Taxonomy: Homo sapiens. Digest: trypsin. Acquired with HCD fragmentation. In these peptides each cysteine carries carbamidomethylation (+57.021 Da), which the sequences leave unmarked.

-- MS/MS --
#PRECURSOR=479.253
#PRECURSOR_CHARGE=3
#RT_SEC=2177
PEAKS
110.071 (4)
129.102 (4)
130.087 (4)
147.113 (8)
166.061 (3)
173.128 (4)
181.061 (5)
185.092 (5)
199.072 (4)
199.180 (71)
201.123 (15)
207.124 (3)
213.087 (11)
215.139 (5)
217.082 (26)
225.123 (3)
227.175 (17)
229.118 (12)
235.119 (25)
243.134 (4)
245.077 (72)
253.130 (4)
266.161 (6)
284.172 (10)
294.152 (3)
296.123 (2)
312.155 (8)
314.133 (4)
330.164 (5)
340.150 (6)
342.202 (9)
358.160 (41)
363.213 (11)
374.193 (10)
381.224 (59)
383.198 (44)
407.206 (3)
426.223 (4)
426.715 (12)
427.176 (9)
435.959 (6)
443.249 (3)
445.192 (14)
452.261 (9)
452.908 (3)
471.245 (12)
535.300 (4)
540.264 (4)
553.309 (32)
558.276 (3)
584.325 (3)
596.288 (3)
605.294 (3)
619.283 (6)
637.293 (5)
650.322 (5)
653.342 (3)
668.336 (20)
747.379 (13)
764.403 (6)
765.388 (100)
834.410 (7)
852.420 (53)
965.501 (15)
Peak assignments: 147.113 [y1 +K], 284.172 [y2 +H], 381.224 [y3 +P], 452.261 [y4 +A], 553.309 [y5 +T], 668.336 [y6 +N(+0.98)], 765.388 [y7 +P], 383.198 [y7^2], 852.420 [y8 +S], 426.715 [y8^2], 965.501 [y9 +L], 605.294 [y11^2 +DE], 227.175 [b2 +LL], 342.202 [b3 +D], 471.245 [b4 +E], 584.325 [b5 +L], 129.102 [y1-18], 130.087 [y1-17], 266.161 [y2-18], 363.213 [y3-18], 535.300 [y5-18], 650.322 [y6-18], 747.379 [y7-18], 374.193 [y7-18^2], 834.410 [y8-18], 596.288 [y11-18^2], 199.180 [a2], 443.249 [a4], 173.128 [LS-28 internal], 185.092 [SP internal], 199.072 [N(+0.98)T-18 internal], 201.123 [LS internal], 207.124 [PH-28 internal], 213.087 [PN(+0.98) internal], 215.139 [EL-28 internal], 217.082 [N(+0.98)T internal], 225.123 [EL-18 internal], 229.118 [LD internal], 235.119 [PH internal], 243.134 [EL internal], 245.077 [DE internal], 296.123 [PN(+0.98)T-18 internal], 312.155 [ELS-18 internal], 314.133 [PN(+0.98)T internal], 330.164 [ELS internal], 340.150 [LDE-18 internal], 358.160 [LDE internal], 407.206 [TAPH internal], 445.192 [DELS internal], 619.283 [PN(+0.98)TAPH internal], 110.071 [imm(H)]
Peptide call: LLDELSPN(+0.98)TAPHK, high
PTMs: deamidation on N8; Elemental formula: C63H102N16O22; Calculated monoisotopic mass: 1434.7355 Da; Share of listed intensity explained: 93%; Bonds covered: 11 of 12; Observed mass: 1434.737 Da; Residues the ladder does not order: none